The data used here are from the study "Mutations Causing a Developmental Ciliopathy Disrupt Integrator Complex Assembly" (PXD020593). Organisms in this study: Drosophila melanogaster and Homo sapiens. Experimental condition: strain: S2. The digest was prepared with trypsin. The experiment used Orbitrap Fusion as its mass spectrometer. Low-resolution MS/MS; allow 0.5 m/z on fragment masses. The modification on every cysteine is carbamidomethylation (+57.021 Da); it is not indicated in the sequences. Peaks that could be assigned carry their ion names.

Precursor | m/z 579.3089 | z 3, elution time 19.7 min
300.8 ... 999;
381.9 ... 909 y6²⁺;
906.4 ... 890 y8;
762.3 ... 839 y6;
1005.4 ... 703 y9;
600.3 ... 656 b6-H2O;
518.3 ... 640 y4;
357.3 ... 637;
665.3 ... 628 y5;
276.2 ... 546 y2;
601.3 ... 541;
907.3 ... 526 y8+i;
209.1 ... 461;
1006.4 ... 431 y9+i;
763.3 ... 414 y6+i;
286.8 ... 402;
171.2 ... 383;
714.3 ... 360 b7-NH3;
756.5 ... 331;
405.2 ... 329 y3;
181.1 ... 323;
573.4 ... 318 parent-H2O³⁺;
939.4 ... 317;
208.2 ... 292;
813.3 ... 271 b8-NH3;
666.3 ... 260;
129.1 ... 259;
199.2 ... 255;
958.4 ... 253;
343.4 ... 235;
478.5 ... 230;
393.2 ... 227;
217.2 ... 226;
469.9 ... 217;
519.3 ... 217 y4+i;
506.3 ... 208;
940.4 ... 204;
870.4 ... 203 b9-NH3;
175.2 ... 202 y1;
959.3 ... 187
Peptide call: QPPASHIVGSPFIETR
Match probability: 99%
Other contenders: none close
Modifications: none
Formula: C78H122N22O23
Calculated monoisotopic mass: 1734.9053 Da
Mass error: -0.3 ppm
Matched intensity: 55%
Backbone bonds with an ion: 8 of 15
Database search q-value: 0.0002
Protein: Hat-trick, isoform D (htk, Q9VWP5)
Neutral mass: 1734.905 Da
Residues whose order the peaks leave open: Q1-I7, G9-S10